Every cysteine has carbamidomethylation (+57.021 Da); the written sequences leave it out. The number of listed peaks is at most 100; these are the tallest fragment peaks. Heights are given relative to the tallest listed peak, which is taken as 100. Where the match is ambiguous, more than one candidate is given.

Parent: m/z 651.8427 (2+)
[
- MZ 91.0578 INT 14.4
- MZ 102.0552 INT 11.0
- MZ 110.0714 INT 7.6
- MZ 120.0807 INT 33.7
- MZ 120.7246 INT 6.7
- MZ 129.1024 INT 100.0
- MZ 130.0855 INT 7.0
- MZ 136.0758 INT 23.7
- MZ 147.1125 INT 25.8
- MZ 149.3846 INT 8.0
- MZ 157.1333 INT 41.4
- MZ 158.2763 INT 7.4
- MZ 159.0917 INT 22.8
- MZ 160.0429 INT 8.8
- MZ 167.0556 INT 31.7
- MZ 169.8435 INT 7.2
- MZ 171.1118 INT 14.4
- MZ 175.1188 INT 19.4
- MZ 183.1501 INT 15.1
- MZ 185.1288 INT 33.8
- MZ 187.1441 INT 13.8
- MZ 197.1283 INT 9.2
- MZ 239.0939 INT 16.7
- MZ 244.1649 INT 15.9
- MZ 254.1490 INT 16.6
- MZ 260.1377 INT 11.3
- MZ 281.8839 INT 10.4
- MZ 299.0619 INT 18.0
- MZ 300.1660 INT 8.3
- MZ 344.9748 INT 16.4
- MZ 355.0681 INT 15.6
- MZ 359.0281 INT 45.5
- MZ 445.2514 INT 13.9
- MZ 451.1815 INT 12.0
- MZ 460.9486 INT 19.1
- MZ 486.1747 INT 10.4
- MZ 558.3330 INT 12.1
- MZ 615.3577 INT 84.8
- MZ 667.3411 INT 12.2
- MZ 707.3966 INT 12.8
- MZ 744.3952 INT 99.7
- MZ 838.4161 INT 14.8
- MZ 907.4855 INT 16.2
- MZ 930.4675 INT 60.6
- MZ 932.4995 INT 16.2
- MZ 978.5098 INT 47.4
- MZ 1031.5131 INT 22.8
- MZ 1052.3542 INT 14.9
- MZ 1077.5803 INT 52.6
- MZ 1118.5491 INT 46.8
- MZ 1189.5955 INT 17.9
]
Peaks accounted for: y7 744.3952, y6 615.3577, y8 930.4675, y10 1118.5491, a2 157.1333, b2 185.1288, y9 1031.5131, imm W 159.0917, y1 175.1188, y11 1189.5955, b3-H2O 254.1490, a3 244.1649, internal GI 171.1118, y4 445.2514, y5 558.3330, imm E 102.0552, y3-NH3 300.1660
Best match: IASTWEGIQAAR (firm, 99%)
Modifications: none
Calculated monoisotopic mass: 1301.6728 Da
Bonds covered: 9 of 11
Protein: Transaldolase (TAL1, Q5A017)
Protein's organism: Candida albicans
Order not fixed by the main ion series: Q9-A11

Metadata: In terms of species, the sample is from Candida albicans. Sample conditions: strain: T0; genotype: wild type; material: cells; medium: YPD; time: exponential phase (OD 1.0-1.5). The digesting enzyme was trypsin. The mass spectrometer was Q Exactive.